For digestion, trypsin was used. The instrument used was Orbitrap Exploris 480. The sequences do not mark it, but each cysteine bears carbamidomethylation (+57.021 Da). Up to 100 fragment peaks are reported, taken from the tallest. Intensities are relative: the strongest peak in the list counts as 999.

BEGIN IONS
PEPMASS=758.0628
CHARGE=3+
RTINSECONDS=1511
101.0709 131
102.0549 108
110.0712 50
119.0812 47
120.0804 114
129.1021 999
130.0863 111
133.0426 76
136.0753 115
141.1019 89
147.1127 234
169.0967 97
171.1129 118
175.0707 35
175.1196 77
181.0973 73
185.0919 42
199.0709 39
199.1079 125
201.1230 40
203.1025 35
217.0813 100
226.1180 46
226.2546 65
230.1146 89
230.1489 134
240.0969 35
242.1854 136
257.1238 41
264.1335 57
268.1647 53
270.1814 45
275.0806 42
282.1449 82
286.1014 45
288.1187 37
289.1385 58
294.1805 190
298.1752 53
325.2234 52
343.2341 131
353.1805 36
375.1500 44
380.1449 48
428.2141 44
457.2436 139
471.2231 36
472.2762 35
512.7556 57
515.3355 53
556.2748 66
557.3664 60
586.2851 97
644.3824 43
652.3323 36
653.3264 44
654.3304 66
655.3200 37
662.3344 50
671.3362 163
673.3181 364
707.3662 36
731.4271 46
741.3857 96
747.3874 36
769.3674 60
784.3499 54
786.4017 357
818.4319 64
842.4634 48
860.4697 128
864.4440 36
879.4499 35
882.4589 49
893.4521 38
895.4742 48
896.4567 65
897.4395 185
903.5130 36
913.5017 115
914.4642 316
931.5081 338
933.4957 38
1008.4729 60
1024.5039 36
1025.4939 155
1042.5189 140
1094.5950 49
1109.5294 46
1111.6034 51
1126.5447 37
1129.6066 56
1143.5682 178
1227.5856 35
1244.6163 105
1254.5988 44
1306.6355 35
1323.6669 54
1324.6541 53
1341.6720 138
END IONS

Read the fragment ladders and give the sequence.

The neutral mass calculated from the precursor m/z 758.0628 and charge 3+ is 2271.167 Da.

y series, C-terminal residue first, counted from water plus a proton (19.018):
y1 147.1127: +128.0949 = K
y2 294.1805: +147.0678 = F
y3 457.2436: +163.0631 = Y
y4 586.2851: +129.0415 = E
y5 673.3181: +87.0330 = S
y6 786.4017: +113.0836 = L/I
y7 914.4642: +128.0625 = Q
y8 1042.5189: +128.0547 = Q
y9 1143.5682: +101.0493 = T
y10 1244.6163: +101.0481 = T
y11 1341.6720: +97.0557 = P
What is left from the last y ion to MH+: 930.50 = a gap, not read here

b ions read from the N-terminal end; the starting point is a proton (1.007):
b2 242.1854: +241.1781 = a gap, perhaps K + L/I
b3 343.2341: +101.0487 = T
b5 557.3664: +214.1323 = a gap, perhaps L/I + T
b7 731.4271: +174.0607 = tentatively S + S
b8 860.4697: +129.0426 = E
b9 931.5081: +71.0384 = A
b11 1129.6066: +198.0985 = a gap, perhaps P + T

Partial sequence: <gap 241.1781>T<gap 214.1323><gap 174.0607>EAPTTQQLSEYFK. Leu and Ile weigh the same, so both are written L.

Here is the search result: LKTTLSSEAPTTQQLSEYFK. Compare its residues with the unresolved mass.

The gap of 241.1781 is LK, calculated 241.179.
The gap of 214.1323 is TL, calculated 214.132.
The gap of 174.0607 is SS, calculated 174.064.
Calculated mass 2271.163 Da; observed 2271.167 Da.

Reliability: 99%
Ions assigned:
101.07 imm(Q)
102.05 imm(E)
120.08 imm(F)
129.10 y1-H2O
130.09 y1-NH3
136.08 imm(Y)
141.10 int AP-CO
147.11 y1
169.10 int AP
171.11 int PT-CO
175.07 int SS
181.10 int PT-H2O
185.09 int TT-H2O
199.07 int SE-H2O
199.11 int PT
201.12 int LS
203.10 int TT
217.08 int SE
230.11 int TQ
230.15 int KT
242.19 b2
257.12 int QQ
270.18 b5-H2O(2+)
288.12 int SEA
294.18 y2
325.22 b3-H2O
343.23 b3
375.15 int SSEA
380.14 int SEY
428.21 int PTTQ
457.24 y3
512.76 y8-H2O(2+)
556.27 int PTTQQ
557.37 b5
586.29 y4
662.33 y11-H2O(2+)
671.34 y11(2+)
673.32 y5
731.43 b7
769.37 y6-NH3
786.40 y6
842.46 b8-H2O
860.47 b8
896.46 y7-H2O
897.44 y7-NH3
903.51 a9
913.50 b9-H2O
914.46 y7
931.51 b9
1024.50 y8-H2O
1025.49 y8-NH3
1042.52 y8
1111.60 b11-H2O
1126.54 y9-NH3
1129.61 b11
1143.57 y9
1227.59 y10-NH3
1244.62 y10
1323.67 y11-H2O
1341.67 y11